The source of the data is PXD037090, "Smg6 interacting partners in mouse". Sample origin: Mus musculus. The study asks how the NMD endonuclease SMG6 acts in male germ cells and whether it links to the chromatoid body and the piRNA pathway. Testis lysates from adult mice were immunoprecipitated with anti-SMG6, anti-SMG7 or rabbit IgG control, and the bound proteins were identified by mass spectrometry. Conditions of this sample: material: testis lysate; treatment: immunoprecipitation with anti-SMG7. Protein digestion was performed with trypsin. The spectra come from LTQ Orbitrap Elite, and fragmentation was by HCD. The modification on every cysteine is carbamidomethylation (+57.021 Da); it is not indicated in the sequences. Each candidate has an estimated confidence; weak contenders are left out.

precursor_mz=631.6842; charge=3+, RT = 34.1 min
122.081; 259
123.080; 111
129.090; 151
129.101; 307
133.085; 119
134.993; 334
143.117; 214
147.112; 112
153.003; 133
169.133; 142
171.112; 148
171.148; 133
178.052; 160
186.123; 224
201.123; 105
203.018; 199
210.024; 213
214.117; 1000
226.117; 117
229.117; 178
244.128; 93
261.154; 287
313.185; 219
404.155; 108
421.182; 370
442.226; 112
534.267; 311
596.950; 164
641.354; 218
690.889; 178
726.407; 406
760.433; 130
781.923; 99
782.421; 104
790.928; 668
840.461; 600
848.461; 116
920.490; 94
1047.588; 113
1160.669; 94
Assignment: [Carbamyl]-AVVEAVHRLDLILCNK
Confidence: 85%
Alternatives: none
Chemical formula: C82H141N25O24S
Precursor error: +0.3 ppm
Bonds covered: 10 of 15
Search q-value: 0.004
Species: Mus musculus
Measured neutral mass: 1892.031 Da
Residues the ladder does not order: A1-V2, H7-D10
Marked peaks: y(1) +K 147.112; y(2) +N 261.154; y(3) +C 421.182; y(4) +L 534.267; y(6) +LI 760.433; y(10)²⁺ 641.354; y(11)²⁺ +V 690.889; y(12)²⁺ +A 726.407; y(13)²⁺ +E 790.928; y(14)²⁺ +V 840.461; b(2) +[Carbamyl]-AV 214.117; b(3) +V 313.185; b(4) +E 442.226; y(1)-H2O 129.101; y(2)-NH3 244.128; y(3)-NH3 404.155; y(13)-H2O²⁺ 781.923; y(13)-NH3²⁺ 782.421; a(2) 186.123; int. AV-CO 143.117; int. AV 171.112; int. VE-CO 201.123; int. VE 229.117